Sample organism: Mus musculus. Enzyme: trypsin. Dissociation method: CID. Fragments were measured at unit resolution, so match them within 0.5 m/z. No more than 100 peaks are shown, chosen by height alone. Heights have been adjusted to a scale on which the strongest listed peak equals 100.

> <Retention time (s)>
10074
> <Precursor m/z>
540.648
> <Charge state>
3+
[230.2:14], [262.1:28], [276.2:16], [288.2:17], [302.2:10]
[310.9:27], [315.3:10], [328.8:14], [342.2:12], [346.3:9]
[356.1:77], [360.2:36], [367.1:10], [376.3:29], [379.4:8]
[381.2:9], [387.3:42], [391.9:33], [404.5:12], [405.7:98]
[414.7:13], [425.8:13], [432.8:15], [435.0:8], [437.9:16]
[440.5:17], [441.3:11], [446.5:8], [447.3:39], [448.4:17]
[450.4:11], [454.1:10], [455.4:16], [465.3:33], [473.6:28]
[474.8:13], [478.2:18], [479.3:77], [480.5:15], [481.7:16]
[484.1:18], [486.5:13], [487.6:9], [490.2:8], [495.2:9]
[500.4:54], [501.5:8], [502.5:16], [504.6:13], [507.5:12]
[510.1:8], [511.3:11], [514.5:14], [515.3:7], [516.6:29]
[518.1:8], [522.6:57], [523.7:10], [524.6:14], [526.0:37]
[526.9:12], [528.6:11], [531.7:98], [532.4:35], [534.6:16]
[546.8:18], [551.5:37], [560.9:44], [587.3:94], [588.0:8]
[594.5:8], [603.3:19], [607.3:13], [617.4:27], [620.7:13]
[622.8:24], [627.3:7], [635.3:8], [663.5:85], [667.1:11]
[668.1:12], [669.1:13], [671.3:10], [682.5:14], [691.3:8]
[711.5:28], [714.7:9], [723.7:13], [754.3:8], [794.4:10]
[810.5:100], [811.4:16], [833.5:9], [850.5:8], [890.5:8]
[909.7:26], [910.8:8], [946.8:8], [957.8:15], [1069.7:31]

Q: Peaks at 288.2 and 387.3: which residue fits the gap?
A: The spacing of 99.1 matches valine (V), whose residue mass is 99.1.

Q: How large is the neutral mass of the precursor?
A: 1618.922 Da, obtained as 3 × (m/z − 1.00728).

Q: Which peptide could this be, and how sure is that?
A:
- [+229.1629]-HAIC[+57.0215]VFYLVLR (confidence 99%)

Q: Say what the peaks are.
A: 810.5: y(6) or b(5), 405.7: y(6)^2 or b(5)^2, 663.5: y(5), 479.3: b(6)^2, 500.4: y(4), 560.9: b(7)^2, 387.3: y(3), 551.5: b(3), 1069.7: y(8), 711.5: b(4), 617.4: b(8)^2, 909.7: y(7), 288.2: y(2), 276.2: b(3)^2, 455.4: y(7)^2, 723.7: b(10)^2, 667.1: b(9)^2, 910.8: y(7) iso1, 501.5: y(4) iso1, 446.5: y(7)-18^2, 627.3: y(10)^2

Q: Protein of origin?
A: Squalene synthase (Fdft1, P53798), residues 67 to 77 (shared; other genes: 1).